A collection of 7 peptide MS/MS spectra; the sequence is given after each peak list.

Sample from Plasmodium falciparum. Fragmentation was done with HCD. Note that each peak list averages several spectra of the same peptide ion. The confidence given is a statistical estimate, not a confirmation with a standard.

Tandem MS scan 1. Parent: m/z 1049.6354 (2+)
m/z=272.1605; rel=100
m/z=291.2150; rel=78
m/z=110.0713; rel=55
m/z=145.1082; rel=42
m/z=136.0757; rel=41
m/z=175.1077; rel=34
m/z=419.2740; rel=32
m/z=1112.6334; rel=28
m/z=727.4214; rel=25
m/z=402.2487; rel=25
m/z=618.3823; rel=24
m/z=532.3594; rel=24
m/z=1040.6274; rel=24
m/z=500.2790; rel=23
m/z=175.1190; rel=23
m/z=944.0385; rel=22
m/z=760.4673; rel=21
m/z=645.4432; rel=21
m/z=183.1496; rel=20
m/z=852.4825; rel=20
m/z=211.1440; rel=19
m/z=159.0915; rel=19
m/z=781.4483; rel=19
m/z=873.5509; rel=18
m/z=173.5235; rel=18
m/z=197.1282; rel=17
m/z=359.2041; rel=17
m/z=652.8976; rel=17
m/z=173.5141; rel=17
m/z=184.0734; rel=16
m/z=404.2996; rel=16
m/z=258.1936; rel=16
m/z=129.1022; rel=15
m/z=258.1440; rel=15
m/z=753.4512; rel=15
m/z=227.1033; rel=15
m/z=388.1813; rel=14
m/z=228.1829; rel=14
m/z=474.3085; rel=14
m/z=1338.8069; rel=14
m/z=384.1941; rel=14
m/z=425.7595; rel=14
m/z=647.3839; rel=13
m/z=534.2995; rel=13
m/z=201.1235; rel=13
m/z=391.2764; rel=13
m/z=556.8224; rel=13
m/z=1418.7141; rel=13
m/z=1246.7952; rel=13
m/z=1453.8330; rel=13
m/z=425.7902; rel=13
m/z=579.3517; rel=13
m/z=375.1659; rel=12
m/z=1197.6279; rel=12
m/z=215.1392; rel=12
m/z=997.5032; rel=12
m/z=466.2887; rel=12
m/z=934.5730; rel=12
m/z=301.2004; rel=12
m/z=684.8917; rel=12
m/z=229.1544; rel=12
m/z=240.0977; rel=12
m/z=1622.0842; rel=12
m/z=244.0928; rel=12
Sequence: (+144.10)-SK(+144.10)NYAFLIIDILQK(+144.10) [0.99]
PTMs: an iTRAQ 4-plex tag on the N-terminus, an iTRAQ 4-plex tag on K2 and an iTRAQ 4-plex tag on K14; Molecular formula: C91[13C]9H164N21[15N]3O24; Theoretical neutral mass: 2097.2563 Da; Intensity explained: 39%; Bond coverage: 10 of 13; Stretches of unproven order: S1-N3, F6-L7
Fragment annotation: 291.2150 -> y1, 419.2740 -> y2, 532.3594 -> y3, 645.4432 -> y4, 760.4673 -> y5, 873.5509 -> y6, 1246.7952 -> y9, 618.3823 -> b3, 781.4483 -> b4, 852.4825 -> b5, 1112.6334 -> b7, 556.8224 -> b7²⁺, 1338.8069 -> b9, 1453.8330 -> b10, 727.4214 -> b10²⁺, 402.2487 -> y2-NH3, 753.4512 -> a4, 1040.6274 -> precursor-H2O²⁺, 136.0757 -> Y immonium, 145.1082 -> intact tag

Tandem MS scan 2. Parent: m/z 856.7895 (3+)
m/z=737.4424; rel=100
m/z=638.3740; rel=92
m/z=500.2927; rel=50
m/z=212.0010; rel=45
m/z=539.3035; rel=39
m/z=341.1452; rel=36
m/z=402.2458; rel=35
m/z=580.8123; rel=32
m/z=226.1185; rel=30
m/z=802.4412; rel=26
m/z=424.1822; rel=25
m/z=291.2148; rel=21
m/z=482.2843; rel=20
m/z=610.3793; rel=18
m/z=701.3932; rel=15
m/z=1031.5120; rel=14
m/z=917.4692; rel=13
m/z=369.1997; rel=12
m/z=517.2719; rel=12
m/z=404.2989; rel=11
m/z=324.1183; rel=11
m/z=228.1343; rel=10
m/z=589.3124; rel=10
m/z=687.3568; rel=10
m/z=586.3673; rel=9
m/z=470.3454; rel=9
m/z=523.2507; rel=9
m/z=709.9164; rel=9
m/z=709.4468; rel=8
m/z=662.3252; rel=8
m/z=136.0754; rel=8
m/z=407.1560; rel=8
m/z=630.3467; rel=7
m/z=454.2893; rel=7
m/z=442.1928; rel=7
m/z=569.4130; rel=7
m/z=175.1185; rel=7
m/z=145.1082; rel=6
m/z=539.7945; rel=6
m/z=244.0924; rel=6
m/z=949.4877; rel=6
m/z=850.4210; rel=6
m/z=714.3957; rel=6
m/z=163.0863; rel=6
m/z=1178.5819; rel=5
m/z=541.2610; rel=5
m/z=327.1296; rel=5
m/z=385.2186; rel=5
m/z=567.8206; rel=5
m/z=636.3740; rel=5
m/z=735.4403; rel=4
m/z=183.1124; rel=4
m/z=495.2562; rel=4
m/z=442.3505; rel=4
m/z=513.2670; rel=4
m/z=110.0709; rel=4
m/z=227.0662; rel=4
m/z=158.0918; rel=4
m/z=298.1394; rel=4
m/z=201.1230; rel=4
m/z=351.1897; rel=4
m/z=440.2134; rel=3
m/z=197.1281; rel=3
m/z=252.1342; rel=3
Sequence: (+144.10)-SHIGVVPQDTVLFNDTIADNIR [0.99]
PTMs: an iTRAQ 4-plex tag on the N-terminus; Molecular formula: C110[13C]3H182N31[15N]O36; Theoretical neutral mass: 2567.3466 Da; Intensity explained: 64%; Bond coverage: 12 of 21; Stretches of unproven order: S1-H2, P7-F13, I17-A18, N20-I21
Fragment annotation: 175.1185 -> y1, 402.2458 -> y3, 517.2719 -> y4, 701.3932 -> y6, 802.4412 -> y7, 917.4692 -> y8, 1031.5120 -> y9, 369.1997 -> b2, 482.2843 -> b3, 539.3035 -> b4, 638.3740 -> b5, 737.4424 -> b6, 158.0918 -> y1-NH3, 385.2186 -> y3-NH3, 580.8123 -> b10-H2O²⁺, 630.3467 -> b11-H2O²⁺, 454.2893 -> a3, 610.3793 -> a5, 709.4468 -> a6, 183.1124 -> int TV-H2O, 197.1281 -> int VP, 201.1230 -> int TV, 226.1185 -> int PQ, 228.1343 -> int NI, 244.0924 -> int QD, 341.1452 -> int PQD, 440.2134 -> int VPQD, 442.1928 -> int PQDT, 541.2610 -> int PQDTV, 110.0709 -> H immonium, 145.1082 -> intact tag

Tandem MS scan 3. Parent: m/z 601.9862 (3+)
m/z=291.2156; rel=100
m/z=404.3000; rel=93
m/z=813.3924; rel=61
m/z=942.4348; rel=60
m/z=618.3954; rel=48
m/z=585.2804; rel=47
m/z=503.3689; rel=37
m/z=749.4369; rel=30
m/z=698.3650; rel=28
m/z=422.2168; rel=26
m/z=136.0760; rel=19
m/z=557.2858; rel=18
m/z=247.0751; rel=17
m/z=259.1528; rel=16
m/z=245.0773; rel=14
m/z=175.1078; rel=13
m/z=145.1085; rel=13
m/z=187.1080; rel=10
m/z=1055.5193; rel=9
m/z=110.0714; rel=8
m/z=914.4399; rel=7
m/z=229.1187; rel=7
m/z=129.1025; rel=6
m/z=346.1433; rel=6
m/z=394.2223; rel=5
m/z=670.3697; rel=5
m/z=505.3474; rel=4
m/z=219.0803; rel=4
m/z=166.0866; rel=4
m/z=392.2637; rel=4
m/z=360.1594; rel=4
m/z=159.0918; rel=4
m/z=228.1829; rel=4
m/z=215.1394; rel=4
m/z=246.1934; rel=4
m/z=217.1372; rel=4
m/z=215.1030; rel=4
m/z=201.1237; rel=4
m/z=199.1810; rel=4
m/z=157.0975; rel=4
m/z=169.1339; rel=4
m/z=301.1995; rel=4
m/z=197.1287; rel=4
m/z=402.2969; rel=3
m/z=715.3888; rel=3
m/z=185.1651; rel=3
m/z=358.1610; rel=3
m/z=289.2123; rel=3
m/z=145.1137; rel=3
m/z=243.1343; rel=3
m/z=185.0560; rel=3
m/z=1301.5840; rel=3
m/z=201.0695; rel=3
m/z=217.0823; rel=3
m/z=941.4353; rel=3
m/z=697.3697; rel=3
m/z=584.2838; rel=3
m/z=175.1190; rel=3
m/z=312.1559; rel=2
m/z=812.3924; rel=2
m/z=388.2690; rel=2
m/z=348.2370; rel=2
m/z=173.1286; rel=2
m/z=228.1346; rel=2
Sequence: (+144.10)-NYYLDEIMDVLK(+144.10) [0.99]
PTMs: an iTRAQ 4-plex tag on the N-terminus and an iTRAQ 4-plex tag on K12; Molecular formula: C77[13C]6H130N16[15N]2O24S; Theoretical neutral mass: 1802.9368 Da; Intensity explained: 85%; Bond coverage: 11 of 11; Stretches of unproven order: none
Fragment annotation: 291.2156 -> y1, 404.3000 -> y2, 503.3689 -> y3, 618.3954 -> y4, 749.4369 -> y5, 259.1528 -> b1, 422.2168 -> b2, 585.2804 -> b3, 698.3650 -> b4, 813.3924 -> b5, 942.4348 -> b6, 1055.5193 -> b7, 1301.5840 -> b9, 394.2223 -> a2, 557.2858 -> a3, 670.3697 -> a4, 914.4399 -> a6, 187.1080 -> int DV-CO, 201.1237 -> int LD-CO, 215.1030 -> int DV, 215.1394 -> int EI-CO, 217.0823 -> int DE-CO, 219.0803 -> int MD-CO, 229.1187 -> int LD, 243.1343 -> int EI, 245.0773 -> int DE, 247.0751 -> int MD, 346.1433 -> int MDV, 358.1610 -> int LDE, 360.1594 -> int IMD, 136.0760 -> Y immonium, 145.1085 -> intact tag

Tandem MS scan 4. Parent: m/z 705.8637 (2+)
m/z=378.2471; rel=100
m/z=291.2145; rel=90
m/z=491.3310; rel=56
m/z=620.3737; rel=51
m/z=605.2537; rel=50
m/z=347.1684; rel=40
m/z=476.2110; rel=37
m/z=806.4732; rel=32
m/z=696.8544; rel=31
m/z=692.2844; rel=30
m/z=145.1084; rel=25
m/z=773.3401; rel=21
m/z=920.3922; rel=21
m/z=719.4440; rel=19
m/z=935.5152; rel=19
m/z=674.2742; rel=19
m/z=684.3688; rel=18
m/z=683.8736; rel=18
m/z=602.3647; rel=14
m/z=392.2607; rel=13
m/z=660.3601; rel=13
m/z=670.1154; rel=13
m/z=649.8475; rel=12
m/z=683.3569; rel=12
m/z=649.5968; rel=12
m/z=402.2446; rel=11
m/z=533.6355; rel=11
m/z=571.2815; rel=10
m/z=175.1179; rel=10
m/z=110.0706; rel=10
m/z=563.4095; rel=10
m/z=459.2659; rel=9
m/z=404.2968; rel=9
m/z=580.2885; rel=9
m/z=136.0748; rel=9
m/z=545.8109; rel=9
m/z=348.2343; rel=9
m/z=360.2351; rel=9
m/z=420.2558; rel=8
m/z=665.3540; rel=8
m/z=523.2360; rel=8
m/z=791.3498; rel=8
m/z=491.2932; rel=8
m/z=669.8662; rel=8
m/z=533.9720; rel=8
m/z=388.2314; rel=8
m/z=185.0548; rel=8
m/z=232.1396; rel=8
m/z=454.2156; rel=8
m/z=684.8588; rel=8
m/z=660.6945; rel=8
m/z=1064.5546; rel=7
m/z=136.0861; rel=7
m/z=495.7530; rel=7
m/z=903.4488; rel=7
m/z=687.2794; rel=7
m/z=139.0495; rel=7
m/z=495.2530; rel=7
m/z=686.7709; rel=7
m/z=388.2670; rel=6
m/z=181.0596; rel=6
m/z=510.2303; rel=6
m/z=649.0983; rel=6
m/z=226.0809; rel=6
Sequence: (+144.10)-SDEESVEISK(+144.10) [0.99]
PTMs: an iTRAQ 4-plex tag on the N-terminus and an iTRAQ 4-plex tag on K10; Molecular formula: C53[13C]6H99N13[15N]2O24; Theoretical neutral mass: 1409.7129 Da; Intensity explained: 63%; Bond coverage: 9 of 9; Stretches of unproven order: none
Fragment annotation: 291.2145 -> y1, 378.2471 -> y2, 491.3310 -> y3, 620.3737 -> y4, 719.4440 -> y5, 806.4732 -> y6, 935.5152 -> y7, 1064.5546 -> y8, 232.1396 -> b1, 347.1684 -> b2, 476.2110 -> b3, 605.2537 -> b4, 692.2844 -> b5, 791.3498 -> b6, 920.3922 -> b7, 360.2351 -> y2-H2O, 602.3647 -> y4-H2O, 674.2742 -> b5-H2O, 773.3401 -> b6-H2O, 696.8544 -> precursor-H2O²⁺, 145.1084 -> intact tag

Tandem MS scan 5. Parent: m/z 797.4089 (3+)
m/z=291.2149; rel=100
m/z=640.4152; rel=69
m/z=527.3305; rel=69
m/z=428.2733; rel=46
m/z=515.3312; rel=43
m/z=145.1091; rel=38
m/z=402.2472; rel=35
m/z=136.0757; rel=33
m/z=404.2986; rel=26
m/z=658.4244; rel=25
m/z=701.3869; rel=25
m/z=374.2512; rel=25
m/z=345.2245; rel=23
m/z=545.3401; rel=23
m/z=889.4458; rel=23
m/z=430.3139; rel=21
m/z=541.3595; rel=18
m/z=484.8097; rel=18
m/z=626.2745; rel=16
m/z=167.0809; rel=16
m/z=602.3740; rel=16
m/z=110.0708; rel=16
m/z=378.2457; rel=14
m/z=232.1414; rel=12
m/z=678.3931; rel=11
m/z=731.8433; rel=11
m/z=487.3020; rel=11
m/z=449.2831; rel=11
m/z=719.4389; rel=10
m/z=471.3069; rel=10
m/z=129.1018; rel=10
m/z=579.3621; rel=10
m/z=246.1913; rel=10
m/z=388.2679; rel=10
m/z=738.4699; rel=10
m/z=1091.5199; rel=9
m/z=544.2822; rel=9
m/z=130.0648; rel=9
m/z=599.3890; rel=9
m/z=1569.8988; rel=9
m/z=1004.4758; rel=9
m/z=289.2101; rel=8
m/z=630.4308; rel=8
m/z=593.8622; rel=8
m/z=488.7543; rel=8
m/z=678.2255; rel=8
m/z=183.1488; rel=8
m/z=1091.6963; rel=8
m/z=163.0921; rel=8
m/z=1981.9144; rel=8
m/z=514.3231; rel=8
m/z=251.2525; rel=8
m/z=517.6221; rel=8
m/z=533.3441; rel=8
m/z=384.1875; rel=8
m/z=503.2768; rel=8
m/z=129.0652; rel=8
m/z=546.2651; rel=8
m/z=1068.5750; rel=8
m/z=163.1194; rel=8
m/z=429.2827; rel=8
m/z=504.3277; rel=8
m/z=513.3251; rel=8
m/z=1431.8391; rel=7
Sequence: (+144.10)-SLISLPSSPLC(+57.02)SDGMC(+57.02)LHK(+144.10) [0.99]
PTMs: an iTRAQ 4-plex tag on the N-terminus, carbamidomethylation on C11, carbamidomethylation on C16 and an iTRAQ 4-plex tag on K19; Molecular formula: C96[13C]6H172N26[15N]2O31S3; Theoretical neutral mass: 2389.2047 Da; Intensity explained: 50%; Bond coverage: 11 of 18; Stretches of unproven order: I3-S4, P6-L10, C11-S12, G14-M15
Fragment annotation: 291.2149 -> y1, 428.2733 -> y2, 541.3595 -> y3, 701.3869 -> y4, 889.4458 -> y6, 1004.4758 -> y7, 626.2745 -> y9²⁺, 232.1414 -> b1, 345.2245 -> b2, 545.3401 -> b4, 658.4244 -> b5, 527.3305 -> b4-H2O, 640.4152 -> b5-H2O, 430.3139 -> a3, 630.4308 -> a5, 110.0708 -> H immonium, 145.1091 -> intact tag, 429.2827 -> y2+i

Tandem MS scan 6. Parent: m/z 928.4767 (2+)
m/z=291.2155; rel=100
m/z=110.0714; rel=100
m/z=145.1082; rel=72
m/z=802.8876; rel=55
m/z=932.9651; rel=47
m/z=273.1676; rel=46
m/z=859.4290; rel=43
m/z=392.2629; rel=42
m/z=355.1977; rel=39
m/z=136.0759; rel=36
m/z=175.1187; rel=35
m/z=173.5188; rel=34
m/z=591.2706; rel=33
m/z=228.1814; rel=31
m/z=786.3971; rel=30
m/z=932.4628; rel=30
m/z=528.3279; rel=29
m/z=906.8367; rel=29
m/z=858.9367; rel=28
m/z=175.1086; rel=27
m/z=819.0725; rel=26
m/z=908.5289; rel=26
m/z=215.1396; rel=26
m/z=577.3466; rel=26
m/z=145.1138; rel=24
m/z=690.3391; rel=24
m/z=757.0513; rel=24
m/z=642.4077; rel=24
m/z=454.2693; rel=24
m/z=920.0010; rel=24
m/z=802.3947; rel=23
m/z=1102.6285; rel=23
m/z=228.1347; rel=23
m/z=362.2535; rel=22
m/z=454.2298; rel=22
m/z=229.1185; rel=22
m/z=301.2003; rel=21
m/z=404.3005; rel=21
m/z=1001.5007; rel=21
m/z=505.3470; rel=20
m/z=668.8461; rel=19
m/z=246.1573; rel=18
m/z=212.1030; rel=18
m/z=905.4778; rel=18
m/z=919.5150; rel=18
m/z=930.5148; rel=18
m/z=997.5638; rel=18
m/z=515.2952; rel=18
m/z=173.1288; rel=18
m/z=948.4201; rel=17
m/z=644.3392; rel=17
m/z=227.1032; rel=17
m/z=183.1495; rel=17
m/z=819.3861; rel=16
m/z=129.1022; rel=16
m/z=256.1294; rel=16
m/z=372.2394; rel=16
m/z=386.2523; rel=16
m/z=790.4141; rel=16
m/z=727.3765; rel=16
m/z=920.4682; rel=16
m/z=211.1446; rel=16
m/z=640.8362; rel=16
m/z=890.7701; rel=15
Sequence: (+144.10)-TAC(+57.02)NVEEAFINTAK(+144.10) [0.99]
PTMs: an iTRAQ 4-plex tag on the N-terminus, carbamidomethylation on C3 and an iTRAQ 4-plex tag on K14; Molecular formula: C74[13C]6H130N20[15N]2O26S; Theoretical neutral mass: 1854.9389 Da; Intensity explained: 20%; Bond coverage: 8 of 13; Stretches of unproven order: A2-N4, A8-I10, N11-T12
Fragment annotation: 291.2155 -> y1, 362.2535 -> y2, 577.3466 -> y4, 908.5289 -> y7, 246.1573 -> b1, 591.2706 -> b4, 690.3391 -> b5, 819.3861 -> b6, 948.4201 -> b7, 145.1082 -> intact tag

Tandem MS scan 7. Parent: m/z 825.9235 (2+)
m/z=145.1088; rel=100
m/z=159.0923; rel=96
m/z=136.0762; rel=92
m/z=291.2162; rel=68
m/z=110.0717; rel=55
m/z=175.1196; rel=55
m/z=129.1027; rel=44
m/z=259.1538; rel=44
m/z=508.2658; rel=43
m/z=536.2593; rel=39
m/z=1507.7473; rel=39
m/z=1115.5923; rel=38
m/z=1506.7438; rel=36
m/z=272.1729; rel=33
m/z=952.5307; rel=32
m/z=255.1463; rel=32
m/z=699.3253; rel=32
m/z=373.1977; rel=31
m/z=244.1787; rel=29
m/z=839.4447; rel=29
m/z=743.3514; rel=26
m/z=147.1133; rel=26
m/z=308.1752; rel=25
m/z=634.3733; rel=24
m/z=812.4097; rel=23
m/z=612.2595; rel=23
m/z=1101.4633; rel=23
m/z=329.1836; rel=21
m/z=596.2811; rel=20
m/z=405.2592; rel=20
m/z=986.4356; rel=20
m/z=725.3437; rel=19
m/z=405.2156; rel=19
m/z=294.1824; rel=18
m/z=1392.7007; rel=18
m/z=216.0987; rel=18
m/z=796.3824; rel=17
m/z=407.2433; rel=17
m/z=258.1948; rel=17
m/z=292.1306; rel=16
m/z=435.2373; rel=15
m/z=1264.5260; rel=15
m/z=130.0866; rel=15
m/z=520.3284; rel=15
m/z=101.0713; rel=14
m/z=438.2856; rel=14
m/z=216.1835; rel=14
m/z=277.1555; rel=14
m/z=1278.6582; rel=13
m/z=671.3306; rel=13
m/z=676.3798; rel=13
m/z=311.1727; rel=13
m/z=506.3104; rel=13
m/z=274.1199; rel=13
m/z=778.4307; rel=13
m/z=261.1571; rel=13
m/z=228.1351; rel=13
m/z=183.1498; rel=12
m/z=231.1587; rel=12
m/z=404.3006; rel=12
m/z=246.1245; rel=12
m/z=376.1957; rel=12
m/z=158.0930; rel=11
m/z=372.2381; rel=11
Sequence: (+144.10)-NNYYLYQLYPR [0.99]
PTMs: an iTRAQ 4-plex tag on the N-terminus; Molecular formula: C76[13C]3H111N18[15N]O20; Theoretical neutral mass: 1649.8324 Da; Intensity explained: 44%; Bond coverage: 9 of 10; Stretches of unproven order: Q7-L8
Fragment annotation: 175.1196 -> y1, 272.1729 -> y2, 435.2373 -> y3, 676.3798 -> y5, 839.4447 -> y6, 952.5307 -> y7, 1115.5923 -> y8, 1278.6582 -> y9, 1392.7007 -> y10, 259.1538 -> b1, 373.1977 -> b2, 536.2593 -> b3, 699.3253 -> b4, 812.4097 -> b5, 158.0930 -> y1-NH3, 255.1463 -> y2-NH3, 231.1587 -> a1, 508.2658 -> a3, 671.3306 -> a4, 405.2156 -> int LYQ, 101.0713 -> Q immonium, 136.0762 -> Y immonium, 145.1088 -> intact tag